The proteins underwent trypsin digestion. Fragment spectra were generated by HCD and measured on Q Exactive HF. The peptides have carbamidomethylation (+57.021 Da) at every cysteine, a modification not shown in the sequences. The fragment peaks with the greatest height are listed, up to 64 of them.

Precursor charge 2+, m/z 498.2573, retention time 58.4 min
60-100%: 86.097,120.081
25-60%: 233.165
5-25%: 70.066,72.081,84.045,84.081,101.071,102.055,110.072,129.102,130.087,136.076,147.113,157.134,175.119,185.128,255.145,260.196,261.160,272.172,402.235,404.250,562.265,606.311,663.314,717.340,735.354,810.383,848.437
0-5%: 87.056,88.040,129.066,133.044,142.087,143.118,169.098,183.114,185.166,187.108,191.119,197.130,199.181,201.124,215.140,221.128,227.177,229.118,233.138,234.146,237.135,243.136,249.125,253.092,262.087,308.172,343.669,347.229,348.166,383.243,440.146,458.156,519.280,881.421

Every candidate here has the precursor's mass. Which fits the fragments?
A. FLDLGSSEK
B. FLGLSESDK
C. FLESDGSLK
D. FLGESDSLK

C (FLESDGSLK). Matches (b and y ions) = 4 for A, 4 for B, 9 for C and 6 for D.

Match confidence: high, 99%
Fragment assignments: imm(E-H2O) at 84.045; imm(K-NH3) at 84.081; imm(L/I) at 86.097; imm(D) at 88.040; imm(E) at 102.055; imm(F) at 120.081; y1-H2O at 129.102; y1-NH3 at 130.087; y1 at 147.113; internal SL-H2O at 183.114; internal SL at 201.124; internal LE-CO at 215.140; a2 at 233.165; internal LE at 243.136; y2 at 260.196; b2 at 261.160; y3 at 347.229; y4 at 404.250; y5 at 519.280; y6 at 606.311; y7-H2O at 717.340; y7 at 735.354; y8 at 848.437
Likely also present: LAFTCPASK [z=2] - b2 at 185.128; y2 at 234.146; y4 at 402.235; y5 at 562.265; y6 at 663.314; y7 at 810.383; y8 at 881.421